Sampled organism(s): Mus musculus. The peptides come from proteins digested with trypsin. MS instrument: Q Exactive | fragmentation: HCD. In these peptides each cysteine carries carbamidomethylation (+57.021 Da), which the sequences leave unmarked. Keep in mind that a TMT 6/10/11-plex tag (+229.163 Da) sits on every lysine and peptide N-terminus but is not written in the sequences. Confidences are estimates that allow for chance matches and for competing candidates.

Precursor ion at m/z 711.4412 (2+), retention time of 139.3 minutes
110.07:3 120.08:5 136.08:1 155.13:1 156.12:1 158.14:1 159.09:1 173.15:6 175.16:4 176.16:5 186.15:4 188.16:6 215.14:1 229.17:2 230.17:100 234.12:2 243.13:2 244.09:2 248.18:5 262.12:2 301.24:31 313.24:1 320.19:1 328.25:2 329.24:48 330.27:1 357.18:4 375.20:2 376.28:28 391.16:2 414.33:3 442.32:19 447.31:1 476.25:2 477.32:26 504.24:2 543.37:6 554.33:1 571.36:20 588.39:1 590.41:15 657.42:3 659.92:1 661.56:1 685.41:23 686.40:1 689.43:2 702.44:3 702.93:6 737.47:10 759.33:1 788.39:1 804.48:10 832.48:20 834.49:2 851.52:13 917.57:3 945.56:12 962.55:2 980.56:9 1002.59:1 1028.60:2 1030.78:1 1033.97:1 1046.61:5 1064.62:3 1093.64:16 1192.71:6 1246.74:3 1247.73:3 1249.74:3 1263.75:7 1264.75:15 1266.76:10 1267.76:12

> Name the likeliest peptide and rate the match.
  VLENFLTK 99%

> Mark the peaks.
ion	m/z
y1 +K	376.28
y2 +T	477.32
y3 +L	590.41
y4 +F	737.47
y5 +N	851.52
y6 +E	980.56
y7 +L	1093.64
b1 +V	329.24
b2 +L	442.32
b3 +E	571.36
b4 +N	685.41
b5 +F	832.48
b6 +L	945.56
b7 +T	1046.61
y5-NH3	834.49
y6-H2O	962.55
b7-H2O	1028.60
a1	301.24
a2	414.33
a3	543.37
a4	657.42
a5	804.48
a6	917.57
precursor-H2O^2+	702.44
precursor-NH3^2+	702.93
int LT	215.14
int NF-CO	234.12
int LE	243.13
int EN	244.09
int NF	262.12
int LEN	357.18
int NFL	375.20
int ENF	391.16
int NFLT	476.25
int LENF	504.24
Imm-F	120.08
whole tag	230.17

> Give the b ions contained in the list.
b1, b2, b3, b4, b5, b6 and b7.